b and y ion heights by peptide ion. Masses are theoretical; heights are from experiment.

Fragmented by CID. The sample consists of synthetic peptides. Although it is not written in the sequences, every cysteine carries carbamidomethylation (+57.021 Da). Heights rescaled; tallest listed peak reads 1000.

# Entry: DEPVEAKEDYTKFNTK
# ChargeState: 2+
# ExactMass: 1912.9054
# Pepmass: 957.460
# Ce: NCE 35
# mass	rel_int	Ion
342.130	22	b3
362.203	54	y3
441.198	28	b4
507.225	5	b9++
509.272	145	y4
570.241	59	b5
573.277	17	y9++
588.756	3	b10++
637.325	104	y10++
637.367	104	y5
639.280	7	b11++
641.278	69	b6
672.843	88	y11++
703.328	16	b12++
737.365	112	y12++
738.414	116	y6
769.373	79	b7
776.862	23	b13++
786.899	15	y13++
833.883	61	b14++
835.425	1000	y14++
884.407	95	b15++
898.415	96	b8
899.947	714	y15++
901.478	334	y7
1013.442	191	b9
1016.505	195	y8
1145.547	383	y9
1176.505	54	b10
1273.642	278	y10
1277.553	52	b11
1344.679	306	y11
1405.648	103	b12
1473.722	113	y12
1552.717	48	b13
1572.790	26	y13
1666.760	31	b14
1669.843	21	y14
1767.807	9	b15

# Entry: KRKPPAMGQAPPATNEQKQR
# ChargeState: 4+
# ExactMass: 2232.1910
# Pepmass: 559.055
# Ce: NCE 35
# mass	rel_int	Ion
175.119	26	y1
187.115	4	y4+++
203.139	3	b5+++
207.153	7	b3++
216.140	10	y3++
226.818	7	b6+++
230.129	7	y5+++
255.679	5	b4++
268.144	14	y6+++
280.169	21	y4++
285.203	20	b2
303.178	51	y2
304.206	24	b5++
332.192	7	b9+++
339.724	48	b6++
344.690	10	y5++
355.871	9	b10+++
357.856	24	y9+++
388.222	76	b11+++
390.207	142	y10+++
401.712	35	y6++
405.244	233	b7++
413.298	30	b3
413.886	15	y11+++
431.272	95	y3
433.755	76	b8++
444.252	32	b13+++
452.236	92	y7++
456.572	17	y12+++
475.580	19	y13+++
477.934	42	b14+++
487.754	16	y8++
497.784	250	b9++
510.351	86	b4
515.949	73	b15+++
519.260	98	y14+++
533.303	1000	b10++
536.281	178	y9++
575.290	2	y16+++
581.829	63	b11++
584.807	630	y10++
601.649	15	b17+++
607.641	54	y17+++
620.326	303	y11++
630.356	33	b12++
644.348	55	b18+++
650.339	33	y18+++
665.874	130	b13++
678.441	58	b6
684.355	38	y12++
687.034	188	b19+++
688.374	129	y5
702.373	53	y19+++
712.866	162	y13++
716.398	82	b14++
773.420	193	b15++
778.386	103	y14++
802.417	66	y6
809.481	31	b7
813.904	29	y15++
837.941	78	b16++
862.431	21	y16++
866.503	23	b8
901.970	40	b17++
903.464	51	y7
974.501	20	y8
994.561	14	b9
1065.599	27	b10
1071.554	37	y9
1162.651	1	b11
1168.607	20	y10
1239.644	3	y11
1259.704	2	b12
1330.741	1	b13
1674.874	1	b16

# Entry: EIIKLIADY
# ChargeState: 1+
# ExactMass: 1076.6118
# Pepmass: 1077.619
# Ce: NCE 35
# mass	rel_int	Ion
356.218	36	b3
368.145	4	y3
481.229	4	y4
484.313	73	b4
594.313	15	y5
597.397	264	b5
710.481	360	b6
722.408	137	y6
781.518	260	b7
835.492	75	y7
896.545	1000	b8
948.576	11	y8

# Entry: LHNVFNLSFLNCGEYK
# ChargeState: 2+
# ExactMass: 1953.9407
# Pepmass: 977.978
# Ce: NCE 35
# mass	rel_int	Ion
310.176	33	y2
365.193	127	b3
439.219	15	y3
464.262	242	b4
496.240	95	y4
559.253	45	y9++
593.324	16	b10++
611.330	178	b5
650.346	4	b11++
656.271	339	y5
725.373	223	b6
730.361	21	b12++
746.350	46	y12++
770.314	310	y6
795.885	44	y13++
823.393	59	b14++
838.457	555	b7
883.398	360	y7
904.925	68	b15++
925.489	276	b8
1030.466	416	y8
1072.557	157	b9
1117.498	1000	y9
1185.641	287	b10
1230.582	311	y10
1344.625	519	y11
1459.715	139	b12
1491.694	739	y12
1516.737	26	b13
1704.805	587	y14

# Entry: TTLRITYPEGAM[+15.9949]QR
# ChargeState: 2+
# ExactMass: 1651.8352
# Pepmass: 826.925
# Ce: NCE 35
# mass	rel_int	Ion
303.178	33	y2
316.187	5	b3
425.245	8	b7++
450.213	18	y3
472.288	192	b4
484.219	17	y8++
521.250	13	y4
534.743	5	y9++
538.293	7	b9++
578.271	453	y5
585.372	67	b5
591.285	5	y10++
602.322	45	b11++
669.335	62	y11++
675.840	30	b12++
686.420	127	b6
707.314	17	y6
725.877	32	y12++
776.401	12	y13++
849.483	377	b7
946.536	30	b8
967.430	120	y8
1068.478	238	y9
1075.578	1000	b9
1132.600	54	b10
1181.562	152	y10
1203.637	119	b11
1337.663	2	y11
1350.672	40	b12
1450.747	12	y12
1478.731	74	b13

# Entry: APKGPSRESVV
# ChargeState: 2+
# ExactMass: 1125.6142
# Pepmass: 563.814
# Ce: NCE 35
# mass	rel_int	Ion
169.097	13	b2
217.155	5	y2
226.137	54	b5++
295.169	1	y5++
297.192	72	b3
304.187	1	y3
347.703	4	b7++
354.214	49	b4
387.211	9	y7++
412.225	35	b8++
415.722	5	y8++
433.229	11	y4
451.266	1	b5
455.741	51	b9++
479.769	1000	y9++
505.275	468	b10++
528.296	299	y10++
538.298	4	b6
589.330	7	y5
676.362	7	y6
694.399	11	b7
773.415	156	y7
823.442	10	b8
830.437	484	y8
910.474	6	b9
958.532	76	y9
1009.543	11	b10
1055.584	2	y10

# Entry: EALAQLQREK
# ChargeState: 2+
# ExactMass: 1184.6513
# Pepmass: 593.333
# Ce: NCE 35
# mass	rel_int	Ion
201.087	194	b2
276.155	50	y2
314.171	211	b3
337.203	13	y5++
385.208	86	b4
401.233	101	y6++
432.257	447	y3
436.751	560	y7++
455.759	18	b8++
493.293	947	y8++
513.267	102	b5
520.280	50	b9++
528.812	646	y9++
560.315	646	y4
626.351	84	b6
673.399	1000	y5
754.409	42	b7
801.458	874	y6
872.495	769	y7
910.510	215	b8
985.579	133	y8
1039.553	445	b9
1056.616	16	y9

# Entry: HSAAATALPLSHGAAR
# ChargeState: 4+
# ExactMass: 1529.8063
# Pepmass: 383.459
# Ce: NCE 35
# mass	rel_int	Ion
159.100	15	y3++
171.096	17	y5+++
175.119	41	y1
184.090	7	b4++
200.107	12	y6+++
219.608	10	b5++
225.098	12	b2
237.801	12	y7+++
246.156	18	y2
256.140	41	y5++
270.132	252	b6++
270.152	252	y8+++
305.651	139	b7++
307.847	35	y9+++
317.193	23	y3
356.198	92	y7++
362.193	253	b8++
365.209	226	y11+++
367.172	89	b4
374.215	673	y4
388.888	5	y12+++
404.725	1000	y8++
405.547	88	b13+++
412.567	6	y13+++
429.226	10	b14+++
436.246	16	y14+++
438.210	46	b5
461.267	171	y9++
465.256	16	y15+++
467.261	16	b10++
496.785	91	y10++
510.777	25	b11++
511.274	28	y5
539.257	37	b6
547.309	19	y11++
579.307	31	b12++
598.306	24	y6
610.294	74	b7
618.346	46	y13++
643.336	2	b14++
697.381	1	y15++
711.390	1	y7
723.378	5	b8
808.442	2	y8
820.431	1	b9
1020.547	1	b11

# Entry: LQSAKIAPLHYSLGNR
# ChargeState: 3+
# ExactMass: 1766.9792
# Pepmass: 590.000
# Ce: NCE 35
# mass	rel_int	Ion
173.595	3	y3++
175.119	9	y1
230.137	13	y4++
242.150	142	b2
289.162	10	y2
329.182	59	b3
346.183	100	y3
355.185	12	y6++
400.219	72	b4
405.248	22	b8++
423.714	368	y7++
459.267	141	y4
480.257	25	y8++
528.783	202	y9++
530.319	350	b10++
546.299	801	y5
564.301	240	y10++
611.851	107	b11++
620.844	217	y11++
641.398	67	b6
655.367	124	b12++
684.891	135	y12++
709.363	1000	y6
711.909	83	b13++
712.435	162	b7
720.410	272	y13++
740.420	17	b14++
763.926	858	y14++
797.441	43	b15++
809.488	24	b8
827.955	51	y15++
846.422	130	y7
922.572	366	b9
959.506	19	y8
1056.558	138	y9
1059.631	9	b10
1127.596	82	y10
1222.694	1	b11
1240.680	22	y11
1368.775	1	y12

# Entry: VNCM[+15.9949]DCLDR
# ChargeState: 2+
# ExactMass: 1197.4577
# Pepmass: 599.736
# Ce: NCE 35
# mass	rel_int	Ion
175.119	56	y1
214.119	97	b2
282.134	2	y4++
290.146	169	y2
339.647	1	y5++
374.149	98	b3
403.230	146	y3
413.165	23	y6++
493.180	1000	y7++
521.185	70	b4
550.202	761	y8++
563.261	246	y4
636.212	141	b5
678.288	288	y5
796.242	39	b6
825.323	231	y6
909.326	65	b7
985.354	510	y7
1024.353	116	b8
1099.396	27	y8

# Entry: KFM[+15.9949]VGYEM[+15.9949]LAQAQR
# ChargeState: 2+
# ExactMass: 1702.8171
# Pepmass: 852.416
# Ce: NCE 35
# mass	rel_int	Ion
276.171	25	b2
303.178	41	y2
374.215	99	y3
417.219	3	y7++
423.206	34	b3
436.205	5	b7++
481.740	2	y8++
502.273	144	y4
522.274	67	b4
563.271	7	y9++
566.264	10	b9++
573.310	172	y5
579.296	40	b5
591.782	10	y10++
641.316	34	y11++
686.394	99	y6
701.331	19	b12++
714.834	42	y12++
742.359	69	b6
765.360	14	b13++
788.368	1000	y13++
833.430	186	y7
871.402	72	b7
962.472	157	y8
1018.437	42	b8
1125.536	116	y9
1131.521	42	b9
1182.557	358	y10
1202.558	72	b10
1281.626	165	y11
1330.617	55	b11
1401.654	36	b12
1428.661	52	y12
1529.713	89	b13
1575.729	27	y13